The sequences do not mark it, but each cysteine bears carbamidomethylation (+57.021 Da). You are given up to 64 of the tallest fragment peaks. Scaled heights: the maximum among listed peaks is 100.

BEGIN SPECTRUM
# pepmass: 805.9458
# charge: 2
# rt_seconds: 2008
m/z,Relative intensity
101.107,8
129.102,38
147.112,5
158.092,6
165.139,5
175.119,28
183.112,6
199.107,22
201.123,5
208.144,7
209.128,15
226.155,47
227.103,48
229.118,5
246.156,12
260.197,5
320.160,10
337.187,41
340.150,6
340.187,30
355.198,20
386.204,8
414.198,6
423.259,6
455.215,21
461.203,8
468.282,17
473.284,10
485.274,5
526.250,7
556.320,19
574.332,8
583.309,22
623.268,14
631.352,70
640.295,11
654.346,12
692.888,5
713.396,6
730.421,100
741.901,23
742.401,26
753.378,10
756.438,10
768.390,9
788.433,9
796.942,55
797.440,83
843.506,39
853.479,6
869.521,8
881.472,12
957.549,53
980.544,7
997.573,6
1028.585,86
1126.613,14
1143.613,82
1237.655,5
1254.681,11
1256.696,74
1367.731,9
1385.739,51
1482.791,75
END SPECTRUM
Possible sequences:
* KPELDANIVGTNIAR 0.99
Chemical formula: C69H119N21O23; Monoisotopic mass: 1609.8788 Da; Error: -1.1 ppm; Explained intensity: 88%; Backbone bonds with an ion: 13 of 14; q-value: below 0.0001; Stretches of unproven order: N12-I13
Annotated peaks: a1 101.107, y1-NH3 158.092, y1 175.119, PE-CO internal 199.107, LD-CO internal 201.123, b2-H2O 208.144, b2-NH3 209.128, b2 226.155, PE internal 227.103, LD internal 229.118, y2 246.156, b3-H2O 337.187, PEL internal 340.187, b3 355.198, GTNI internal 386.204, LDAN internal 414.198, PELD internal 455.215, b4 468.282, y4 473.284, PELDA internal 526.250, y5-H2O 556.320, y5 574.332, b5 583.309, y6 631.352, PELDAN internal 640.295, b6 654.346, y7-NH3 713.396, y7 730.421, y14++ 741.901, y14++ iso1 742.401, b7 768.390, precursor-H2O++ 796.942, precursor-NH3++ 797.440, y8 843.506, a8 853.479, b8 881.472, y9 957.549, b9 980.544, y10 1028.585, y11 1143.613, y12 1256.696, y13-H2O 1367.731, y13 1385.739, y14 1482.791

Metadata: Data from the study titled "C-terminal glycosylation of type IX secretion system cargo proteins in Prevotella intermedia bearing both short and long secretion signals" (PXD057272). Species sampled: Prevotella intermedia ATCC 25611 = DSM 20706. Recorded for this sample: strain: ATCC 25611; medium: brain-heart infusion and tryptic soy broth with hemin, vitamin K and cysteine; time: 24 h growth. Digestion of the proteins employed trypsin. Spectra from Orbitrap Fusion Lumos.